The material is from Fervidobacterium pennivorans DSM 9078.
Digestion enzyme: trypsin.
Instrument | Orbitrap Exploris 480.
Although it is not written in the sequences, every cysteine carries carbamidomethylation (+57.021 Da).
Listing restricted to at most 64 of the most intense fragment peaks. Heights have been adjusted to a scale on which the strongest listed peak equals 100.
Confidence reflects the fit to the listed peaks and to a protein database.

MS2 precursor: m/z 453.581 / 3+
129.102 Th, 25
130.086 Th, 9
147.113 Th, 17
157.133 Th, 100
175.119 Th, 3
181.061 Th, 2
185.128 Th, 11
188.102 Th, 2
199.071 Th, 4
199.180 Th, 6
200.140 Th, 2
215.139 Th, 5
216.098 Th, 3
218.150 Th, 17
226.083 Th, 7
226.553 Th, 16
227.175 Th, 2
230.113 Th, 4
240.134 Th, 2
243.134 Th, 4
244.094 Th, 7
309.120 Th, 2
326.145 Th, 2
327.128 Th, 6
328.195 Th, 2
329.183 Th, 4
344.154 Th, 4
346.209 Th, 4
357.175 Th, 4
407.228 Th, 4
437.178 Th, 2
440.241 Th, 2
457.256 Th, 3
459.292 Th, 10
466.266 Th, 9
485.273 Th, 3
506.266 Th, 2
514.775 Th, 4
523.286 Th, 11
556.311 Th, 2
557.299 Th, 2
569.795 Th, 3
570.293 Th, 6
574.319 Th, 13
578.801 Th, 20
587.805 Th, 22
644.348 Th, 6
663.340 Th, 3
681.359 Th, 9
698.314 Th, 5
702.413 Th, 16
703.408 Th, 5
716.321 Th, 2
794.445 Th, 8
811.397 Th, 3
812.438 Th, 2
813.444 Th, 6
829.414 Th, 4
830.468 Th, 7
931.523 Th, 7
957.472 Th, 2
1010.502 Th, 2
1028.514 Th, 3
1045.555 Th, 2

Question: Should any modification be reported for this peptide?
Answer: No modifications to list.

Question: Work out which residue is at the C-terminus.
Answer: K (lysine).

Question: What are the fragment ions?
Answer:
147.113  y1
218.150  y2
346.209  y3
459.292  y4
574.319  y5
702.413  y6
830.468  y7
931.523  y8
466.266  y8²⁺
1045.555  y9
523.286  y9²⁺
587.805  y10²⁺
644.348  y11²⁺
185.128  b2
129.102  y1-H2O
130.086  y1-NH3
200.140  y2-H2O
328.195  y3-H2O
329.183  y3-NH3
556.311  y5-H2O
813.444  y7-NH3
407.228  y7-NH3²⁺
457.256  y8-H2O²⁺
514.775  y9-NH3²⁺
578.801  y10-H2O²⁺
157.133  a2
188.102  internal NT-CO
215.139  internal IE-CO
216.098  internal NT
226.083  internal EN-H2O
230.113  internal TQ
243.134  internal IE
244.094  internal EN
326.145  internal NTQ-H2O
344.154  internal NTQ
357.175  internal IEN
485.273  internal QKDL

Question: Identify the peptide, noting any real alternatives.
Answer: AIENTQKDLQAK
Reliability: 99%
Could also be: -